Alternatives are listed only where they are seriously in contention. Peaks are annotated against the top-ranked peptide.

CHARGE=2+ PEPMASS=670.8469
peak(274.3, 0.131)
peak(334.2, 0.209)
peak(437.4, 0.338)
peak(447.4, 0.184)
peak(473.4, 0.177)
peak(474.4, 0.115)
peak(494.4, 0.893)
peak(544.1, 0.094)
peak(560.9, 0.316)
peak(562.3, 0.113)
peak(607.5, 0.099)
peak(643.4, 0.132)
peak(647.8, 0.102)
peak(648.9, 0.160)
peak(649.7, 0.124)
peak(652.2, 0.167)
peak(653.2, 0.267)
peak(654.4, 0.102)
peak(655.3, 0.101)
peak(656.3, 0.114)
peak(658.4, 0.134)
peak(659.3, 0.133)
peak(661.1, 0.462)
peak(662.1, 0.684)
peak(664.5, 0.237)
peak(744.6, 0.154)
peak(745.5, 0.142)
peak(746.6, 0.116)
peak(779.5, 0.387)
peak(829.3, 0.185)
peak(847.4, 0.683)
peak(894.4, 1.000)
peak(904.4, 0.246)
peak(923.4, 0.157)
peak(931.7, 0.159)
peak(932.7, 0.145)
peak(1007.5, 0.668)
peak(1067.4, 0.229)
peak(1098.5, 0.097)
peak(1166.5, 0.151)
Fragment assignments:
  274.3 y2 +VR
  437.4 y3 +Y
  494.4 y4 +G
  607.5 y5 +I
  664.5 y6 +G
  779.5 y7 +D
  894.4 y8 +D
  1007.5 y9 +L
  560.9 y10²⁺ +L
  334.2 b3 +GYL
  447.4 b4 +L
  562.3 b5 +D
  847.4 b8 +DGI
  904.4 b9 +G
  1067.4 b10 +Y
  1166.5 b11 +V
  544.1 b5-H2O
  829.3 b8-H2O
  662.1 p-H2O²⁺
Call: GYLLDDGIGYVR, 99%
Elemental formula: C61H93N15O19
Intensity explained: 68%
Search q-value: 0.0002
Observed mass: 1339.679 Da
Residues whose order the peaks leave open: G1-Y2

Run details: The study's record names Bathymodiolus thermophilus and Bathymodiolus azoricus. Proteolysis was carried out with trypsin. The fragment scans are low resolution (about ±0.5 m/z).